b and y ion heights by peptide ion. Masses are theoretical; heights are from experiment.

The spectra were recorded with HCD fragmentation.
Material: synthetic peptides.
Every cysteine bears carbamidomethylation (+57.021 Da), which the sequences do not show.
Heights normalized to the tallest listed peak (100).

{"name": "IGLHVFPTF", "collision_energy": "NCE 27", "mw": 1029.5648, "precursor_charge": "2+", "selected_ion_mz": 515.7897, "productMz": [166.086, 171.113, 267.134, 334.200, 364.187, 382.726, 421.256, 433.250, 511.255, 520.324, 667.393, 764.445, 865.493, 917.488], "intensity": [100, 7, 15, 3, 25, 11, 9, 9, 4, 26, 75, 5, 41, 3], "label": ["y1", "b2", "y2", "b6²⁺", "y3", "b7²⁺", "b4", "b8²⁺", "y4", "b5", "b6", "b7", "b8", "y8"]}

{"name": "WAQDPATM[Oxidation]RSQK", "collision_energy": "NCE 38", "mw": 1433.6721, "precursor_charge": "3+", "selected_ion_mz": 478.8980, "productMz": [147.113, 258.124, 275.171, 362.203, 383.697, 419.216, 467.742, 501.209, 518.305, 525.256, 589.285, 665.340, 766.388, 837.425, 934.477, 1049.504], "intensity": [31, 16, 2, 8, 10, 12, 100, 4, 11, 8, 3, 14, 32, 23, 36, 6], "label": ["y1", "b2", "y2", "y3", "y6²⁺", "y7²⁺", "y8²⁺", "b4", "y4", "y9²⁺", "y10²⁺", "y5", "y6", "y7", "y8", "y9"]}

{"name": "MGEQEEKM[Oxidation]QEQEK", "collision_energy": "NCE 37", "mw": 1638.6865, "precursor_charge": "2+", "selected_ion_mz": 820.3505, "productMz": [147.113, 189.069, 276.155, 318.112, 404.214, 446.170, 533.248, 533.257, 575.213, 661.315, 661.798, 704.256, 808.351, 936.445, 1065.488, 1194.531], "intensity": [64, 95, 65, 100, 36, 35, 47, 47, 39, 39, 11, 9, 41, 26, 25, 10], "label": ["y1", "b2", "y2", "b3", "y3", "b4", "y8²⁺", "y4", "b5", "y5", "y10²⁺", "b6", "y6", "y7", "y8", "y9"]}

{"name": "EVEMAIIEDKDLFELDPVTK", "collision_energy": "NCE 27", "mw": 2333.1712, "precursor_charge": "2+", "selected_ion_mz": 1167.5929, "productMz": [248.160, 358.161, 444.282, 489.201, 559.309, 560.238, 672.393, 673.323, 786.407, 801.435, 831.435, 887.977, 915.449, 948.504, 989.016, 1053.537, 1061.588, 1176.615, 1273.598, 1304.710, 1386.682, 1419.737, 1533.750, 1548.779, 1661.863, 1774.947, 1890.904], "intensity": [21, 14, 100, 7, 17, 34, 10, 28, 7, 10, 5, 6, 4, 5, 10, 9, 10, 8, 7, 9, 6, 10, 4, 24, 23, 7, 24], "label": ["y2", "b3", "y4", "b4", "y5", "b5", "y6", "b6", "b7", "y7", "y14²⁺", "y15²⁺", "b8", "y8", "y17²⁺", "y18²⁺", "y9", "y10", "b11", "y11", "b12", "y12", "b13", "y13", "y14", "y15", "b16"]}

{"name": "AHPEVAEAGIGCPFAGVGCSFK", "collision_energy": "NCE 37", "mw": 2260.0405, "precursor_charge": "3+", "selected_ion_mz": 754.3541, "productMz": [147.113, 209.103, 294.181, 367.677, 381.213, 403.196, 431.706, 435.199, 534.267, 535.260, 541.244, 598.265, 605.304, 734.347, 754.354, 754.355, 805.384, 825.392, 862.405, 972.461, 1032.511, 1069.514, 1286.566], "intensity": [13, 20, 6, 2, 11, 3, 3, 7, 10, 11, 10, 35, 14, 22, 100, 100, 13, 38, 63, 19, 13, 46, 7], "label": ["y1", "b2", "y2", "b7²⁺", "y3", "b8²⁺", "b9²⁺", "b4", "b5", "y10²⁺", "y4", "y5", "b6", "b7", "b15²⁺", "y7", "b8", "y8", "b9", "y9", "b11", "y10", "y12"]}

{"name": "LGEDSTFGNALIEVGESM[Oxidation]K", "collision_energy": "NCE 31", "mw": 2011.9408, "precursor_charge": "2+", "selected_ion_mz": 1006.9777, "productMz": [147.113, 171.113, 294.148, 300.155, 381.180, 415.182, 502.214, 510.223, 567.244, 603.262, 666.313, 750.330, 795.355, 807.352, 908.439, 921.395, 992.432, 1021.523, 1092.561, 1105.516, 1206.604, 1218.600, 1263.625, 1410.693, 1511.741, 1598.773], "intensity": [10, 14, 13, 17, 43, 32, 8, 8, 100, 6, 50, 5, 75, 4, 48, 8, 17, 33, 19, 13, 18, 6, 53, 27, 27, 7], "label": ["y1", "b2", "y2", "b3", "y3", "b4", "b5", "y4", "y5", "b6", "y6", "b7", "y7", "b8", "y8", "b9", "b10", "y9", "y10", "b11", "y11", "b12", "y12", "y13", "y14", "y15"]}

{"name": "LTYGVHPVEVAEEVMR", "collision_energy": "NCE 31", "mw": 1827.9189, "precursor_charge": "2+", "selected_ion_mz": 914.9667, "productMz": [175.119, 215.139, 306.159, 378.202, 405.228, 435.224, 531.268, 534.270, 579.795, 648.324, 648.335, 663.313, 671.351, 697.858, 712.856, 726.369, 734.350, 768.404, 807.901, 833.419, 858.425, 867.472, 962.461, 996.515, 1061.530, 1095.583, 1158.582, 1166.620, 1295.641, 1295.663, 1394.710, 1424.706, 1451.731, 1523.774, 1614.794, 1654.815], "intensity": [7, 4, 2, 1, 5, 10, 1, 8, 5, 17, 17, 2, 19, 1, 1, 4, 6, 1, 7, 7, 3, 1, 9, 2, 8, 1, 100, 1, 20, 20, 1, 2, 3, 1, 1, 1], "label": ["y1", "b2", "y2", "b3", "y3", "b4", "y9²⁺", "y4", "y10²⁺", "y11²⁺", "b12²⁺", "y5", "b6", "y12²⁺", "b13²⁺", "y13²⁺", "y6", "b7", "y14²⁺", "y7", "y15²⁺", "b8", "y8", "b9", "y9", "b10", "y10", "b11", "y11", "b12", "y12", "b13", "y13", "b14", "y14", "b15"]}

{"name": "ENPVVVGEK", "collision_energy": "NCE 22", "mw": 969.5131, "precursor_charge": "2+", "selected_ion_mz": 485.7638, "productMz": [147.113, 244.093, 276.155, 333.177, 341.146, 364.221, 421.243, 432.245, 440.214, 531.314, 539.282, 630.382, 638.351, 695.372, 727.435, 824.415, 841.478], "intensity": [2, 24, 1, 21, 1, 100, 4, 26, 1, 24, 1, 6, 1, 1, 60, 1, 1], "label": ["y1", "b2", "y2", "y3", "b3", "y7²⁺", "y8²⁺", "y4", "b4", "y5", "b5", "y6", "b6", "b7", "y7", "b8", "y8"]}